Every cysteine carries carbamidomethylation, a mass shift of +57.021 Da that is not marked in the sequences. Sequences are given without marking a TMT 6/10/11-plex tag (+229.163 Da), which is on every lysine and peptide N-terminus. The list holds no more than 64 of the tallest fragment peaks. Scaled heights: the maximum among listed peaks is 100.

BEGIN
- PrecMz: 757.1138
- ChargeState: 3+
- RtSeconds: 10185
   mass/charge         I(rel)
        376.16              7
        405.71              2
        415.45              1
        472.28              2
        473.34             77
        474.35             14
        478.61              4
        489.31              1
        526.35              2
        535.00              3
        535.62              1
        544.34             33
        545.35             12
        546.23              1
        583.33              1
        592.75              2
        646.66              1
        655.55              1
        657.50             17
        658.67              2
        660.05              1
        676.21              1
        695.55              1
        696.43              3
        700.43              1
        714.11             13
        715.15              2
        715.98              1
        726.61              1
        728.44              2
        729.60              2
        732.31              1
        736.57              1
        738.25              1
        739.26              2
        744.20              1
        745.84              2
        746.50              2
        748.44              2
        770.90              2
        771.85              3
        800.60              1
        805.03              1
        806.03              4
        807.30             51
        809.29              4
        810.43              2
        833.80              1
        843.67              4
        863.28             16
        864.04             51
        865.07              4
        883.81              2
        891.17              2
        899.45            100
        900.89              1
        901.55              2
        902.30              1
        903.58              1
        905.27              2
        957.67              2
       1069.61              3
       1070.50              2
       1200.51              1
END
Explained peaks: y1 +K at 376.16, y2 +P at 473.34, y3 +A at 544.34, b5 at 696.43, b8 +IFI at 1069.61, b11^2+ +DEI at 714.11, b13^2+ +DA at 807.30, b14^2+ +I at 863.28, b15^2+ +A at 899.45, y2 M+1 at 474.35, y3 M+1 at 545.35, b8 M+1 at 1070.50
Best candidate: NAPAIIFIDEIDAIAPK - 99%
Modifications: only the fixed ones | Chemical formula: C100[13C]8H175N21[15N]2O29 | Intensity explained: 67% | Cleavages seen: 7 of 16 | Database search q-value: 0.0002 | From protein: Cell division control protein 48 E (PAPYR_6990, A0ABQ8UE22) | Precursor neutral mass: 2268.320 Da | Order not fixed by the main ion series: N1-I5, I6-I8, D9-I11, D12-A13

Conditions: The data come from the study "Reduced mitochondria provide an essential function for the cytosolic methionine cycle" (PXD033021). The sample was obtained from Paratrimastix pyriformis. Sample details: material: cells; tmt channels: differential centrifugation subcellular fractions (LOPIT). Cleaved with trypsin. Run on Orbitrap Fusion, fragmented with CID. Low-resolution MS/MS; allow 0.5 m/z on fragment masses.